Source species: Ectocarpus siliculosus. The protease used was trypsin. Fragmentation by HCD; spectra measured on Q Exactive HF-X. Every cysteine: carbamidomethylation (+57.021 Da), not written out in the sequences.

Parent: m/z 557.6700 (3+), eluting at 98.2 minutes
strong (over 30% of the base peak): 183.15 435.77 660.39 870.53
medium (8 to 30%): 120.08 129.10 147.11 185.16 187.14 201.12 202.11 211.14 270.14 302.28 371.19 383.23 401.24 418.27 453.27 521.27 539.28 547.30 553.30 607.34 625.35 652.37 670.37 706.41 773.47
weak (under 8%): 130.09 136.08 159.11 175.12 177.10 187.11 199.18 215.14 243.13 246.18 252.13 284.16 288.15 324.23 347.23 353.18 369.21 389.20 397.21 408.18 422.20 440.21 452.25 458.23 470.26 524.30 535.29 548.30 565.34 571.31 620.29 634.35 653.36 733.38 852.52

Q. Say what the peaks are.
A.
mz,ion
147.11,y1
246.18,y2
347.23,y3
418.27,y4
547.30,y5
660.39,y6
773.47,y7
870.53,y8
435.77,y8++
187.11,b2
288.15,b3
401.24,b4
129.10,y1-H2O
130.09,y1-NH3
201.12,y4-NH3++
852.52,y8-H2O
270.14,b3-H2O
383.23,b4-H2O
470.26,b5-H2O
670.37,b7-H2O
159.11,a2
183.15,int(IP-CO)
187.14,int(TI-CO)
211.14,int(IP)
215.14,int(TI)
243.13,int(LE)
324.23,int(IIP)
389.20,int(STIS)
453.27,int(PLLE)
524.30,int(PLLEA)
625.35,int(PLLEAT)

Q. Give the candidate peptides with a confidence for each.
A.
- VSTISSIIPLLEATVK 0.99

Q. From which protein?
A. Uncharacterized protein (Esi_0161_0060, D7FLV5), residues 249 to 264.